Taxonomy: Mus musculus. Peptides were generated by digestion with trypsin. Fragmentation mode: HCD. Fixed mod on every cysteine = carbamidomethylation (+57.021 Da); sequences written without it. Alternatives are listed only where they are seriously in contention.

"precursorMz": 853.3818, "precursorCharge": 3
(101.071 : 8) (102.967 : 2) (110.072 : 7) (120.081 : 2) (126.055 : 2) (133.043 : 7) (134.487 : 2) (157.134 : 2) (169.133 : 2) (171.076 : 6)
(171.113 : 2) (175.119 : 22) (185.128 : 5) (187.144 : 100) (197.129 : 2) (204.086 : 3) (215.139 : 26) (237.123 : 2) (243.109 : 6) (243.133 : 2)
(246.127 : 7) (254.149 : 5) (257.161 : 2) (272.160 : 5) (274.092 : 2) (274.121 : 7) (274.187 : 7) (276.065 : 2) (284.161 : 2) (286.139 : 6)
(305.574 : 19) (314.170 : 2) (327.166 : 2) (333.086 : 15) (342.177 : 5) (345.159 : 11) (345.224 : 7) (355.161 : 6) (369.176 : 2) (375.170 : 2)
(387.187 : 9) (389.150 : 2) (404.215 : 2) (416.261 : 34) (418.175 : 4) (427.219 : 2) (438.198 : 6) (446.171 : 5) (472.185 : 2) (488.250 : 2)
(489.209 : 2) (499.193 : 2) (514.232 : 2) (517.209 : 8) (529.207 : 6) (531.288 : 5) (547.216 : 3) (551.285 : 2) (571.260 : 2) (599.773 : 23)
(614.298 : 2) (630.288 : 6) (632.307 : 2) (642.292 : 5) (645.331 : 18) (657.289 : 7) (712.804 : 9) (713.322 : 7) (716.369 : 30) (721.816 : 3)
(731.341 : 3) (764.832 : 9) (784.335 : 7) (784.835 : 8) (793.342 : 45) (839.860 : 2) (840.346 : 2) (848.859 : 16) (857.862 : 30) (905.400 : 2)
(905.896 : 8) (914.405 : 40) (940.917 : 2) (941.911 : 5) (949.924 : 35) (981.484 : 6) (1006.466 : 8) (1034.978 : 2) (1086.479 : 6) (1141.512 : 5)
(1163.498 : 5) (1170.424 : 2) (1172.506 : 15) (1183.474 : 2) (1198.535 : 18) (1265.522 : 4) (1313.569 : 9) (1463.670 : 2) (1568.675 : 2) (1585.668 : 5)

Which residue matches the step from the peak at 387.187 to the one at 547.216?
The spacing comes out at 160.029. That corresponds to cysteine (C) with carbamidomethylation, residue mass 160.031.

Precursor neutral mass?
The calculation (m/z − 1.00728) × 3 returns 2557.124 Da.

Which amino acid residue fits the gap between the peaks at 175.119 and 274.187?
Gap: 99.068 | Match: valine (V) | Residue mass: 99.068

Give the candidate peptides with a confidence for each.
#1 TLGDCLALEGSQN(deam)GCQHANDAAVR (firm, 99%)

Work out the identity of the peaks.
175.119 = y1; 274.187 = y2; 345.224 = y3; 416.261 = y4; 531.288 = y5; 645.331 = y6; 716.369 = y7; 427.219 = y8++; 981.484 = y9; 1141.512 = y10; 571.260 = y10++; 1198.535 = y11; 599.773 = y11++; 1313.569 = y12; 657.289 = y12++; 764.832 = y14++; 1585.668 = y15; 793.342 = y15++; 857.862 = y16++; 914.405 = y17++; 949.924 = y18++; 1006.466 = y19++; 1086.479 = y20++; 1172.506 = y22++; 215.139 = b2; 272.160 = b3; 387.187 = b4; 547.216 = b5; 731.341 = b7; 257.161 = y2-NH3; 712.804 = y13-NH3++; 784.335 = y15-H2O++; 784.835 = y15-NH3++; 848.859 = y16-H2O++; 905.400 = y17-H2O++; 905.896 = y17-NH3++; 940.917 = y18-H2O++; 1163.498 = y22-H2O++; 197.129 = b2-H2O; 254.149 = b3-H2O; 369.176 = b4-H2O; 529.207 = b5-H2O; 642.292 = b6-H2O; 713.322 = b7-H2O; 187.144 = a2; 157.134 = internal-LA-CO; 171.113 = internal-LG; 185.128 = internal-LA; 243.133 = internal-LE; 246.127 = internal-CL-CO; 274.121 = internal-CL; 276.065 = internal-DC; 286.139 = internal-LGD; 314.170 = internal-ALE; 333.086 = internal-GDC; 345.159 = internal-CLA; 389.150 = internal-DCL; 446.171 = internal-LGDC; 101.071 = immonium Q; 110.072 = immonium H; 133.043 = immonium C(cam)

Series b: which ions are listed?
b2, b3, b4, b5 and b7.

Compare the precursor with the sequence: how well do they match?
Taking 853.3835 as the calculated m/z, the error equals -1.9 ppm.

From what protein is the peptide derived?
Lysyl oxidase homolog 4 (Loxl4, Q924C6), residues 387 to 410.